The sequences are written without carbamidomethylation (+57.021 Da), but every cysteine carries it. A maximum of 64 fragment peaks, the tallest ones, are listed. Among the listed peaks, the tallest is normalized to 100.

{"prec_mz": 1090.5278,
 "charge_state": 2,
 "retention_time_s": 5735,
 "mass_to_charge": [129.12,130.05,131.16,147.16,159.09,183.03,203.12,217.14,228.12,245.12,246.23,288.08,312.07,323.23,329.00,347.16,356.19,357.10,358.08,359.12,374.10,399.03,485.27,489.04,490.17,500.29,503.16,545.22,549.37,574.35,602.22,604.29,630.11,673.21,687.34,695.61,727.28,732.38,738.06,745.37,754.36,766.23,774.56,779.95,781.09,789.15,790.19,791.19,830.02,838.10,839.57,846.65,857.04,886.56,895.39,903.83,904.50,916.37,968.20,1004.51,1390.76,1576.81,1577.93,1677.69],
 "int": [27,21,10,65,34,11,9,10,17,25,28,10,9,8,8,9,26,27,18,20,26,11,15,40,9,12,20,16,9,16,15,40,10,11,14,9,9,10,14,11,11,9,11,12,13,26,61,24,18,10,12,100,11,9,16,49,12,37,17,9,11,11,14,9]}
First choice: DEEDIASRYPTLWTEQVK - very high
Modified residues: none | Elemental formula: C96H146N24O34 | Calculated monoisotopic mass: 2179.0433 Da | Error: -1.0 ppm | Bonds covered: 11 of 17 | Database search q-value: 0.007 | Measured neutral mass: 2179.041 Da | Termini: one end was not made by the enzyme
Peak annotations:
y1-H2O: 129.12
y1: 147.16
W immonium: 159.09
a2: 217.14
y2-H2O: 228.12
b2: 245.12
y2: 246.23
y3-H2O or b3-H2O: 356.19
y3-NH3 or b3-NH3: 357.10
b3 or y3: 374.10
y4-H2O: 485.27
b4: 489.04
b4 iso1: 490.17
y4: 503.16
a5: 574.35
b5: 602.22
y5: 604.29
b6: 673.21
a7: 732.38
y12²⁺: 754.36
y6 or y13²⁺: 790.19
b14²⁺: 839.57
y14²⁺: 846.65
y15²⁺ or b15²⁺: 903.83
b8: 916.37
y8: 1004.51
b12: 1390.76
b13: 1576.81
b14: 1677.69

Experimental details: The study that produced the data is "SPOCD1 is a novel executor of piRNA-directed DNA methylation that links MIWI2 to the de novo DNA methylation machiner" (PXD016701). The sample was taken from Mus musculus. Sample conditions: material: foetal testis; time: embryonic day 16.5; genotype: wild type; treatment: benzonase; extract: anti-HA immunoprecipitation. Protease: trypsin. The instrument in this experiment was Orbitrap Fusion Lumos; ions were fragmented by HCD. The fragment scans are low resolution (about ±0.5 m/z).